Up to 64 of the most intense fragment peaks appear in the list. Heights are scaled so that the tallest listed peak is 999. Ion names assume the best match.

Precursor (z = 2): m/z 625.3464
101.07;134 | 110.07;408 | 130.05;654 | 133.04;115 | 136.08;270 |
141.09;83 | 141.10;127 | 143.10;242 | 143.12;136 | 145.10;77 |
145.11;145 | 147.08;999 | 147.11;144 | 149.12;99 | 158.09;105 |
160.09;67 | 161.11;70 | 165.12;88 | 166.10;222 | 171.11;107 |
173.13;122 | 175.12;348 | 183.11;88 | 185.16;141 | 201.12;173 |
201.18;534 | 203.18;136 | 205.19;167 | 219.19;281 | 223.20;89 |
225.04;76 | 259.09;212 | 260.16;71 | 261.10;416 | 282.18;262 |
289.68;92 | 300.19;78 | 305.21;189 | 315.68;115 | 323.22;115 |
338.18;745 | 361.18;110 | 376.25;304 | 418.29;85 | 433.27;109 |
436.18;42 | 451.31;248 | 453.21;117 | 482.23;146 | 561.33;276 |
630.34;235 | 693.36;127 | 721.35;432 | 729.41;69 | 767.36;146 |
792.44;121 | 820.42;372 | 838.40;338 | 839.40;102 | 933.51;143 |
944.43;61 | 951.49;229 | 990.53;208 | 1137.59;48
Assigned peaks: {"101.07": "immonium Q", "130.05": "y1-NH3", "133.04": "immonium C(cam)", "147.08": "y1", "260.16": "y2", "305.21": "intact tag", "376.25": "b1", "433.27": "b2", "561.33": "b3", "693.36": "a4", "721.35": "b4", "820.42": "b5", "933.51": "b6", "990.53": "b7"}
Candidate: [+304.2054]-AGQC[+57.0215]VIGLQ
Probability correct: 0.99
Mods: an iTRAQ 8-plex tag on the N-terminus and carbamidomethylation on C4
Elemental formula: C46[13C]7H92N15[15N]O16S
Theoretical neutral mass: 1248.6803 Da
Error: -1.7 ppm
Neutral mass: 1248.678 Da
Cleavage: one end was not made by the enzyme

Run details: Protein digestion was performed with trypsin. The spectra were recorded on Q Exactive.